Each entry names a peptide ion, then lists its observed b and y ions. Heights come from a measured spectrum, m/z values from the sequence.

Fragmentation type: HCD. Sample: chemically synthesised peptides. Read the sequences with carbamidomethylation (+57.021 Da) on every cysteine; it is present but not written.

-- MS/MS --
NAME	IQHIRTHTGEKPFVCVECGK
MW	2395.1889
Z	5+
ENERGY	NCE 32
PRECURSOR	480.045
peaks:
{147.113, 35} <y1>
{204.134, 49} <y2>
{242.150, 26} <b2>
{296.172, 5} <b7+++>
{329.854, 7} <b8+++>
{364.165, 100} <y3>
{376.657, 10} <y6++>
{379.209, 17} <b3>
{391.876, 4} <b10+++>
{443.754, 13} <b7++>
{493.208, 91} <y4>
{515.948, 15} <b13+++>
{548.970, 27} <b14+++>
{587.310, 26} <b10++>
{592.276, 57} <y5>
{602.314, 15} <b15+++>
{651.357, 15} <b11++>
{752.307, 41} <y6>
{773.418, 11} <b13++>
{822.952, 7} <b14++>
{851.375, 9} <y7>

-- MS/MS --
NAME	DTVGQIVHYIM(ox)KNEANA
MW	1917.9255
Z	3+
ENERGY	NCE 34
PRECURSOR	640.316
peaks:
{204.098, 17} <y2>
{217.082, 100} <b2>
{275.135, 6} <y3>
{316.150, 7} <b3>
{373.172, 5} <b4>
{501.230, 3} <b5>
{603.782, 23} <y10++>
{614.314, 4} <b6>
{646.315, 12} <y6>
{653.316, 10} <y11++>
{701.363, 17} <b12++>
{709.858, 11} <y12++>
{758.385, 20} <b13++>
{802.398, 70} <y14++>
{850.442, 5} <b8>
{851.933, 27} <y15++>
{906.435, 12} <y8>
{1069.498, 14} <y9>
{1206.557, 15} <y10>

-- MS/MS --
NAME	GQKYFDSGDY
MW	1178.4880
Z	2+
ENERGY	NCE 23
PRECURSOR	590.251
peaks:
{182.081, 85} <y1>
{186.087, 30} <b2>
{297.108, 30} <y2>
{314.182, 11} <b3>
{354.130, 10} <y3>
{413.690, 2} <b7++>
{441.162, 16} <y4>
{477.246, 17} <b4>
{499.714, 32} <b9++>
{556.189, 19} <y5>
{561.741, 2} <y9++>
{624.314, 30} <b5>
{703.257, 14} <y6>
{739.341, 26} <b6>
{826.373, 13} <b7>
{866.320, 21} <y7>
{883.394, 19} <b8>
{994.415, 51} <y8>
{998.421, 100} <b9>

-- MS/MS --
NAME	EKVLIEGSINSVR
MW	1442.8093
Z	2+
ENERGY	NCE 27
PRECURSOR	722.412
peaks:
{175.119, 9} <y1>
{258.145, 22} <b2>
{357.213, 46} <b3>
{470.297, 25} <b4>
{475.262, 5} <y4>
{583.381, 15} <b5>
{657.891, 5} <y12++>
{675.378, 10} <y6>
{712.424, 4} <b6>
{732.400, 52} <y7>
{861.442, 100} <y8>
{974.527, 78} <y9>
{1087.611, 71} <y10>
{1186.679, 53} <y11>